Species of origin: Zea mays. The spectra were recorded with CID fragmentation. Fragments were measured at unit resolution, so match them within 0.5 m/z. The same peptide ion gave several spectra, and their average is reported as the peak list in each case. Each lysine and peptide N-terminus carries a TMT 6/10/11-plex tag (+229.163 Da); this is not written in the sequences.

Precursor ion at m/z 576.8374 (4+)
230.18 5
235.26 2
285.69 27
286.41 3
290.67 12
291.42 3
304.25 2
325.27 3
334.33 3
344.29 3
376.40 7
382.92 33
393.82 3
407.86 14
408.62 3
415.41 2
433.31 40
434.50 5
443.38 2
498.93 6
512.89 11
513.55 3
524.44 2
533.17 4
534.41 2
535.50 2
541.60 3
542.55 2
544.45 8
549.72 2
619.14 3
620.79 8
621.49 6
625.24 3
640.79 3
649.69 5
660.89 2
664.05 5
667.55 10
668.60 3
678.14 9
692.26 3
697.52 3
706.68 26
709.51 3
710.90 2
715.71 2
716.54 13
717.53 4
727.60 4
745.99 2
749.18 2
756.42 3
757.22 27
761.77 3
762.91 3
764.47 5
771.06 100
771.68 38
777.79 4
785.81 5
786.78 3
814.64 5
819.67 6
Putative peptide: NLKPISEGGGEPPHGK [firm]
Chemical formula: C94[13C]12H173N24[15N]3O29
Matched intensity: 56%
Stretches of unproven order: L2-K3, P4-I5, S6-E7
Ions assigned: [(376.40, "y1+"), (433.31, "y2+"), (285.69, "y3++"), (667.55, "y4+"), (764.47, "y5+"), (382.92, "y5++"), (344.29, "b1+"), (814.64, "b3+"), (407.86, "b3++"), (512.89, "b5++"), (620.79, "b7++"), (678.14, "b9++"), (706.68, "b10++"), (771.06, "b11++"), (434.50, "y2+ isotope"), (668.60, "y4+ isotope")]